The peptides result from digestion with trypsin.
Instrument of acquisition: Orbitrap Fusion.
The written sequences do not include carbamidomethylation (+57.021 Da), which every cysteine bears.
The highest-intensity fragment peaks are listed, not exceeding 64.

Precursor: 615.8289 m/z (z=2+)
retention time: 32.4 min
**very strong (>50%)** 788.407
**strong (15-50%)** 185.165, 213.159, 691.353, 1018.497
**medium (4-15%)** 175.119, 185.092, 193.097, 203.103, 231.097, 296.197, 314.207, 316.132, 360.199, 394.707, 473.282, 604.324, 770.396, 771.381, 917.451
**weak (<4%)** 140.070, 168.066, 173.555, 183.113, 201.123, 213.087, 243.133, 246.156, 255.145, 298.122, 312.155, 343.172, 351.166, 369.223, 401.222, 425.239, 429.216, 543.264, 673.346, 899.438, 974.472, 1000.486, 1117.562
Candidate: LVTEPSMINAR, confident, 99%
Formula: C52H91N15O17S
Calculated mass: 1229.6438 Da
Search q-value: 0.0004
Residues whose order the peaks leave open: none
Labelled peaks: 175.119 y1, 246.156 y2, 360.199 y3, 473.282 y4, 604.324 y5, 691.353 y6, 788.407 y7, 394.707 y7(2+), 917.451 y8, 1018.497 y9, 1117.562 y10, 213.159 b2, 314.207 b3, 343.172 y3-NH3, 673.346 y6-H2O, 770.396 y7-H2O, 771.381 y7-NH3, 899.438 y8-H2O, 1000.486 y9-H2O, 296.197 b3-H2O, 425.239 b4-H2O, 185.165 a2, 183.113 internal-VT-H2O, 185.092 internal-PS, 201.123 internal-VT, 203.103 internal-TE-CO, 213.087 internal-TE-H2O, 231.097 internal-TE, 298.122 internal-PSM-H2O, 316.132 internal-PSM, 429.216 internal-PSMI